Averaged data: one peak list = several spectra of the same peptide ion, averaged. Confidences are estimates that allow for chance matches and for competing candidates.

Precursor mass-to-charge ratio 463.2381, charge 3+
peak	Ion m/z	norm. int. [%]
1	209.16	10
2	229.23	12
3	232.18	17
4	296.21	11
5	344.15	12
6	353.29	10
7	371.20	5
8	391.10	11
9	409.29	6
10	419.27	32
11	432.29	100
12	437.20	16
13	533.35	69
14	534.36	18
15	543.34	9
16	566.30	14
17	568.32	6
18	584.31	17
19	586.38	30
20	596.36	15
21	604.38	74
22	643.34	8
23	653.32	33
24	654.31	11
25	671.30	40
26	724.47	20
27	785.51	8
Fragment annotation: {"232.18": "y2+", "432.29": "y4+", "533.35": "y5+", "604.38": "y6+", "437.20": "b4+", "584.31": "b5+", "671.30": "b6+", "566.30": "b5-H2O+", "653.32": "b6-H2O+", "409.29": "a4+", "643.34": "a6+", "419.27": "b4-H2O+ or b8-H2O++", "534.36": "y5+ isotope", "654.31": "b6-H2O+ isotope"}
Plausible peptides:
- EAHVM(ox)SLATSIGR - 99%
Elemental formula: C57H98N18O20S; From protein: Glutamate synthase [NADPH] large chain (gltB, P09831); Position in protein: 523-535; Taxon: Escherichia coli; Order not shown by the fragments: E1-V4, S10-I11, G12-R13

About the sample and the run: Sample from Escherichia coli. Dissociation method: HCD. Expect fragment mass errors of up to 0.5 m/z.